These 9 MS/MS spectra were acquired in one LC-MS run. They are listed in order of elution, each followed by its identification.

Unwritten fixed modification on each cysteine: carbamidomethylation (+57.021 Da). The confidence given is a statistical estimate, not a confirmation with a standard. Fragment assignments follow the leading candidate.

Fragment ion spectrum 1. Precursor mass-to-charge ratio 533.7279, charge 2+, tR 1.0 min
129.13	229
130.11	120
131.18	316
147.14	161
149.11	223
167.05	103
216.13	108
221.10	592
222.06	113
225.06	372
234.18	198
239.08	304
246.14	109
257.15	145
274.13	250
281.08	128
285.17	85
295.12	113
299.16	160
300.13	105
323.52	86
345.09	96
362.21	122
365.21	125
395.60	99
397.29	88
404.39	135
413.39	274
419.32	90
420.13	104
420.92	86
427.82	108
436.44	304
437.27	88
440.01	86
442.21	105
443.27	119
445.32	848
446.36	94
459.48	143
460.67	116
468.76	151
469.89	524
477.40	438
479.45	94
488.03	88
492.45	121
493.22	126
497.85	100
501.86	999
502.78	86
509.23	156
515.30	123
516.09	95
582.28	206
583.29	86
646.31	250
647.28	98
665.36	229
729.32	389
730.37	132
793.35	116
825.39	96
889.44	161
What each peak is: 147.14 = y1, 234.18 = y2, 362.21 = y3, 509.23 = y4, 646.31 = y5, 793.35 = y6, 397.29 = y6^2, 477.40 = y7^2, 274.13 = b2, 129.13 = y1-H2O, 216.13 = y2-H2O, 246.14 = a2, 647.28 = y5 M+1
Call: LCM(+15.99)HM(+15.99)QSK
Match confidence: firm
Precursor mass error: +0.6 ppm
Share of listed intensity explained: 19%

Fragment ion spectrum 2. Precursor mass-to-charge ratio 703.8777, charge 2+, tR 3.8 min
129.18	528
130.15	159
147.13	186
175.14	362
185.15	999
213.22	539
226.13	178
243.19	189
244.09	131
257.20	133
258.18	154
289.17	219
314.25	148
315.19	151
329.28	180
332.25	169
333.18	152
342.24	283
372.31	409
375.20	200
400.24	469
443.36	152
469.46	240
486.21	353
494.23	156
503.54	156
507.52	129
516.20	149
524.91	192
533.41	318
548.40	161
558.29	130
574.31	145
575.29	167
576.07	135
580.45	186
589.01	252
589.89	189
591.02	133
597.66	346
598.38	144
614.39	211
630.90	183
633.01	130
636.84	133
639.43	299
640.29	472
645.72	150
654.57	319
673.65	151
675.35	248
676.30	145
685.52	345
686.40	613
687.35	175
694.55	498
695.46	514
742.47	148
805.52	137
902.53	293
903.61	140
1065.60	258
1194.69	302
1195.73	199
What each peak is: 147.13 = y1, 372.31 = y3, 486.21 = y4, 614.39 = y5, 742.47 = y6, 902.53 = y7, 1065.60 = y8, 533.41 = y8^2, 1194.69 = y9, 597.66 = y9^2, 654.57 = y10^2, 213.22 = b2, 342.24 = b3, 630.90 = b10^2, 129.18 = y1-H2O, 257.20 = y2-H2O, 258.18 = y2-NH3, 185.15 = a2, 314.25 = a3, 694.55 = prec-H2O^2, 903.61 = y7 M+1, 1195.73 = y9 M+1
Call: VIEYCKKNPQK
Match confidence: firm
Precursor mass error: +1.5 ppm
Share of listed intensity explained: 44%

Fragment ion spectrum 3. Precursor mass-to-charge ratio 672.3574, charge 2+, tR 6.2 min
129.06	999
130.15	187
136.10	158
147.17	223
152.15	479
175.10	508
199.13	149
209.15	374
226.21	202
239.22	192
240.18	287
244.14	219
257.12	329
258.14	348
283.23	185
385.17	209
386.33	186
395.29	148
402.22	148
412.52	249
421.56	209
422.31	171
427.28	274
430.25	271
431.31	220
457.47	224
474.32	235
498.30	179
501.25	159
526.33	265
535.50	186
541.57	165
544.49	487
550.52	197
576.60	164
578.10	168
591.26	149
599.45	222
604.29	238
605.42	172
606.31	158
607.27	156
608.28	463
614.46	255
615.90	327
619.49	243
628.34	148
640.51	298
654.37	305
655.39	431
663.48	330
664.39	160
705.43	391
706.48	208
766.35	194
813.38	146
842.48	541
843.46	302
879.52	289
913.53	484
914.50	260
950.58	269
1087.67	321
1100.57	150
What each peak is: 147.17 = y1, 619.49 = y5, 766.35 = y6, 879.52 = y7, 950.58 = y8, 1087.67 = y9, 544.49 = y9^2, 608.28 = y10^2, 257.12 = b2, 239.22 = b2-H2O, 240.18 = b2-NH3, 535.50 = b9^2 or y9-H2O^2, 663.48 = prec-H2O^2
Call: KQHALFSEQQK
Match confidence: firm
Precursor mass error: +0.7 ppm
Share of listed intensity explained: 22%

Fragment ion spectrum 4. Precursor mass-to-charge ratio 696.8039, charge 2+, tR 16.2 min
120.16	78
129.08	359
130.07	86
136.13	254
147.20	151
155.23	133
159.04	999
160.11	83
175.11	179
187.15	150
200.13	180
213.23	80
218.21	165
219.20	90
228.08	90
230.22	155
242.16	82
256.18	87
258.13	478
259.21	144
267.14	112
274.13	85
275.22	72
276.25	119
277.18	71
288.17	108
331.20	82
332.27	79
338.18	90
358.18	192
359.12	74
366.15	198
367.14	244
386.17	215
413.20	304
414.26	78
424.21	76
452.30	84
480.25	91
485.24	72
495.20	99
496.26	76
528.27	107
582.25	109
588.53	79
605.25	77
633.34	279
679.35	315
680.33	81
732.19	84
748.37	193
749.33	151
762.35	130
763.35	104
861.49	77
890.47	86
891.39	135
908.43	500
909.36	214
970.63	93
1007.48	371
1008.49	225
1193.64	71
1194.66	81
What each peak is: 147.20 = y1, 276.25 = y2, 413.20 = y3, 528.27 = y4, 748.37 = y6, 908.43 = y7, 1007.48 = y8, 1193.64 = y9, 129.08 = b2, 200.13 = b3, 386.17 = b4, 485.24 = b5, 258.13 = y2-H2O, 891.39 = y7-NH3, 588.53 = y9-H2O^2, 358.18 = a4, 136.13 = imm. Y, 159.04 = imm. W, 414.26 = y3 M+1, 909.36 = y7 M+1, 1008.49 = y8 M+1
Call: GAAWVCGYDHEK
Match confidence: firm
Precursor mass error: +0.3 ppm
Share of listed intensity explained: 52%

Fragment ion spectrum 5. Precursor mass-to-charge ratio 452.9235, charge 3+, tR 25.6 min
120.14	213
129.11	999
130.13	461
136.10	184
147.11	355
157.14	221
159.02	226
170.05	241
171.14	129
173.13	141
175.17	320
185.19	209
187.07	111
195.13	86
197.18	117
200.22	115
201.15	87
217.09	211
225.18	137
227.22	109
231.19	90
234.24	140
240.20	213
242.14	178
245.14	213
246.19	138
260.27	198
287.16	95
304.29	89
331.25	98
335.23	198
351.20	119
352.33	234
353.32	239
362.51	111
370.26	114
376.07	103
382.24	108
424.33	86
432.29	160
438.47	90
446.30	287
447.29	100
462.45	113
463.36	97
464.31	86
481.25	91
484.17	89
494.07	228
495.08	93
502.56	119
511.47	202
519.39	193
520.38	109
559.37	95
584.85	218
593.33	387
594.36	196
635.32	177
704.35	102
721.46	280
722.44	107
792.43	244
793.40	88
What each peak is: 147.11 = y1, 260.27 = y2, 520.38 = y4, 635.32 = y5, 382.24 = y6^2, 559.37 = y9^2, 240.20 = b2, 353.32 = b3, 481.25 = b4, 129.11 = y1-H2O, 335.23 = b3-H2O
Call: (-17.03)-QKLQLKDEMLK
Match confidence: firm
Precursor mass error: +0.3 ppm
Share of listed intensity explained: 24%

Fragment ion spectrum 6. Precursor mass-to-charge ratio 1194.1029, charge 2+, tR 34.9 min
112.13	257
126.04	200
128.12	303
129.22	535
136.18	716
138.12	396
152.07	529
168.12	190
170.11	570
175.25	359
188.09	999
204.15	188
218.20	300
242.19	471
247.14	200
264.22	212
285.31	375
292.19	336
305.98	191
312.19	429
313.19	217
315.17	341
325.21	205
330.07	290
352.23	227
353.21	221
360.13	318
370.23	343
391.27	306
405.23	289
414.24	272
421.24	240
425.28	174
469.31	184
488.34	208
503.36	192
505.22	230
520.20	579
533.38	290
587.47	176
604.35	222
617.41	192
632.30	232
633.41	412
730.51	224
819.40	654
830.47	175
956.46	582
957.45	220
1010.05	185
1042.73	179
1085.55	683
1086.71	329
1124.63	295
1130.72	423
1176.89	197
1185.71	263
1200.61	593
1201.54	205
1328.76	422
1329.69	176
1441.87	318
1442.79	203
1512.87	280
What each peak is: 175.25 = y1, 360.13 = y3, 520.20 = y4, 633.41 = y5, 819.40 = y6, 956.46 = y7, 1085.55 = y8, 1200.61 = y9, 1328.76 = y10, 1441.87 = y11, 1512.87 = y12, 242.19 = b2, 370.23 = b3, 533.38 = b4, 632.30 = b5, 285.31 = y2-H2O, 503.36 = y4-NH3, 352.23 = b3-H2O, 1042.73 = b9-NH3, 505.22 = a4, 604.35 = a5, 136.18 = imm. Y, 957.45 = y7 M+1, 1086.71 = y8 M+1, 1201.54 = y9 M+1, 1329.69 = y10 M+1, 1442.79 = y11 M+1
Call: KLQYVNEALKDEHWICGQR
Match confidence: firm
Precursor mass error: +2.5 ppm
Share of listed intensity explained: 47%

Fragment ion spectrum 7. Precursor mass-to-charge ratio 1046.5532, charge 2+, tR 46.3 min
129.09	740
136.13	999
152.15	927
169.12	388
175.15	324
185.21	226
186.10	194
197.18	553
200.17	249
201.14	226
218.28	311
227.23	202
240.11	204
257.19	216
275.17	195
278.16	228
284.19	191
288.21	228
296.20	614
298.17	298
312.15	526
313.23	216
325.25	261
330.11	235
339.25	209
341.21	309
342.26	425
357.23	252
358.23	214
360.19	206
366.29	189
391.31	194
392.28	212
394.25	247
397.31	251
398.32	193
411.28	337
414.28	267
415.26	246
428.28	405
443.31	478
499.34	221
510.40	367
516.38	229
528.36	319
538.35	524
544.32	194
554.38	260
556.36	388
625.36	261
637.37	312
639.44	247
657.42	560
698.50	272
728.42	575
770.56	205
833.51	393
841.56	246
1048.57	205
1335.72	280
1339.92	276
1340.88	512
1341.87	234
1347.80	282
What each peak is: 175.15 = y1, 288.21 = y2, 1339.92 = y13, 129.09 = b2, 257.19 = b3, 394.25 = b4, 554.38 = b5, 625.36 = b6, 240.11 = b3-NH3, 366.29 = a4, 1048.57 = a10
Call: AGQHCAQPLLAELGVTGTLR
Match confidence: good
Precursor mass error: +1.1 ppm
Share of listed intensity explained: 15%

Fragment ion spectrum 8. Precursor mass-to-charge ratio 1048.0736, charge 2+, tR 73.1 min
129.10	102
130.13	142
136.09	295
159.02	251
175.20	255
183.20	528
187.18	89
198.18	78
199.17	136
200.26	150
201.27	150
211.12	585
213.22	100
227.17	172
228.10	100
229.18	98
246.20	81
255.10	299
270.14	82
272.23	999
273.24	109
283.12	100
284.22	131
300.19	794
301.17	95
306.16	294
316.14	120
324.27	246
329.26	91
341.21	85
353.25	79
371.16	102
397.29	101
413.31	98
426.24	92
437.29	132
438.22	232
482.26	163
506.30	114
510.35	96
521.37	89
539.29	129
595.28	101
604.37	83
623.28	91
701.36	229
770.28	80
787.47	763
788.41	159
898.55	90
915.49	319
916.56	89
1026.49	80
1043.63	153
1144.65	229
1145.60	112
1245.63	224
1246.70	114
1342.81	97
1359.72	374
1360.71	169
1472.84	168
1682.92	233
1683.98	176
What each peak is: 175.20 = y1, 306.16 = y2, 506.30 = y4, 787.47 = y7, 915.49 = y8, 1043.63 = y9, 1144.65 = y10, 1245.63 = y11, 1359.72 = y12, 1472.84 = y13, 1682.92 = y15, 300.19 = b2, 413.31 = b3, 510.35 = b4, 1026.49 = y9-NH3, 272.23 = a2, 623.28 = y11^2 or b5, 898.55 = y16^2 or y8-NH3, 788.41 = y7 M+1, 916.56 = y8 M+1, 1145.60 = y10 M+1, 1246.70 = y11 M+1, 1360.71 = y12 M+1, 1683.98 = y15 M+1
Call: WLIPLLNTTQQPALAEMR
Match confidence: firm
Precursor mass error: +1.5 ppm
Share of listed intensity explained: 50%

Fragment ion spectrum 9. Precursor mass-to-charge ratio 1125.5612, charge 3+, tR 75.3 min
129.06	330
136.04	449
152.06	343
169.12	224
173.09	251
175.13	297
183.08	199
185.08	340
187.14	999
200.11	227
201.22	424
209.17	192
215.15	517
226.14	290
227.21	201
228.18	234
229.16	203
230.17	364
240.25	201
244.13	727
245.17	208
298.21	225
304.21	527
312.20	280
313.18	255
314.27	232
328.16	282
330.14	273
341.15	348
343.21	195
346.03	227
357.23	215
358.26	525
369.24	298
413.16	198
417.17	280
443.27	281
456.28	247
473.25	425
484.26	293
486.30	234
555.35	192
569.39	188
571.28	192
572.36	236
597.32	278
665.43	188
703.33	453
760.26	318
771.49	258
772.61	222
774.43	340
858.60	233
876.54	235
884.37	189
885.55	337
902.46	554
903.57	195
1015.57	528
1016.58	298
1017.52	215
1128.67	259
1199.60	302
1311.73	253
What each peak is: 244.13 = y2, 358.26 = y3, 473.25 = y4, 572.36 = y5, 703.33 = y6, 774.43 = y7, 902.46 = y8, 1015.57 = y9, 1128.67 = y10, 1199.60 = y11, 240.25 = b2, 369.24 = b3, 185.08 = b3^2, 484.26 = b4, 597.32 = b5, 760.26 = b6, 129.06 = y1-H2O, 226.14 = y2-H2O, 555.35 = y5-NH3, 884.37 = y8-H2O, 1311.73 = y12-NH3, 341.15 = a3, 456.28 = y4-NH3 or a4, 136.04 = imm. Y, 903.57 = y8 M+1, 1016.58 = y9 M+1
Call: (-17.03)-QKEDLYKELNLADSSLSEEALIQAMVDNPK
Match confidence: firm
Precursor mass error: +0.5 ppm
Share of listed intensity explained: 45%

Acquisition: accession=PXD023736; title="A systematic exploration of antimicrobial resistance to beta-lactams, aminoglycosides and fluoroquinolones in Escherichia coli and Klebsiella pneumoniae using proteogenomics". The sample under study is from Escherichia coli. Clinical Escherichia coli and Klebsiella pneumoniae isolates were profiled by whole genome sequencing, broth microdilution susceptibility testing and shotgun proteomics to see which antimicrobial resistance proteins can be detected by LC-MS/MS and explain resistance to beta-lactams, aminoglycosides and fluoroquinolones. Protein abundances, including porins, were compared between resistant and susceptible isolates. Recorded for this sample: material: cell pellet; medium: Mueller-Hinton II broth; time: overnight culture. Proteolysis was carried out with trypsin. The fragmentation method was HCD, and the measurements were made on Orbitrap Fusion Lumos. Fragment masses are of low resolution, good to about 0.5 m/z.